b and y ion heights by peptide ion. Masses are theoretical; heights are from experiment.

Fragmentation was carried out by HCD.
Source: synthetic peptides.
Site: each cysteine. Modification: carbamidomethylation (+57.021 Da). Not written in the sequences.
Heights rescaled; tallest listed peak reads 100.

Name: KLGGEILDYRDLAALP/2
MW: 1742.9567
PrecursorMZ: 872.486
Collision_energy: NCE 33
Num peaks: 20
116.071 48 y1
229.155 14 y2
242.186 14 b2
299.208 4 b3
485.272 11 b5
598.356 14 b6
630.833 15 b11++
687.375 11 b12++
711.440 7 b7
722.893 36 b13++
758.412 100 b14++
814.954 52 b15++
826.467 19 b8
918.504 46 y8
1033.531 9 y9
1146.615 22 y10
1259.699 6 y11
1388.742 5 y12
1502.785 11 y14
1515.817 7 b14

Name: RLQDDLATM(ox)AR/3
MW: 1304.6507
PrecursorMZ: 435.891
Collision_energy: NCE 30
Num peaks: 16
175.119 5 y1
199.629 1 b3++
246.156 5 y2
247.623 4 y4++
270.192 8 b2
283.142 2 y5++
393.191 8 y3
398.251 10 b3
494.239 31 y4
513.278 13 b4
565.276 31 y5
566.277 6 b10++
628.305 100 b5
678.360 3 y6
741.389 22 b6
812.426 4 b7

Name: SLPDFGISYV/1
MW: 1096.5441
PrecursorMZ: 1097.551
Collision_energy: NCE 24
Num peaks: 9
538.287 3 y5
560.271 7 b5
617.293 18 b6
685.356 9 y6
730.377 28 b7
817.409 15 b8
897.435 100 y8
980.472 16 b9
1010.519 1 y9

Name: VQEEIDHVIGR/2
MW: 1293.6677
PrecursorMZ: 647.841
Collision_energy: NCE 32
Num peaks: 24
175.119 9 y1
228.134 71 b2
232.140 33 y2
291.180 5 y5++
345.224 31 y3
348.693 4 y6++
357.177 21 b3
405.235 5 y7++
444.293 23 y4
469.756 8 y8++
486.219 13 b4
534.278 20 y9++
581.352 82 y5
598.307 22 y10++
599.304 2 b5
696.379 55 y6
714.330 2 b6
809.463 38 y7
851.389 8 b7
938.505 40 y8
950.458 7 b8
1063.542 4 b9
1067.548 100 y9
1195.607 5 y10

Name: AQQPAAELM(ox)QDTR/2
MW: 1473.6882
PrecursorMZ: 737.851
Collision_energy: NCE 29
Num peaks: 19
175.119 2 y1
200.103 48 b2
276.167 15 y2
328.162 26 b3
391.194 3 y3
490.229 2 y8++
519.252 6 y4
525.748 1 y9++
567.289 2 b6
574.274 26 y10++
638.304 3 y11++
666.288 10 y5
696.331 2 b7
779.372 15 y6
908.414 14 y7
979.451 12 y8
1050.488 7 y9
1147.541 100 y10
1275.600 11 y11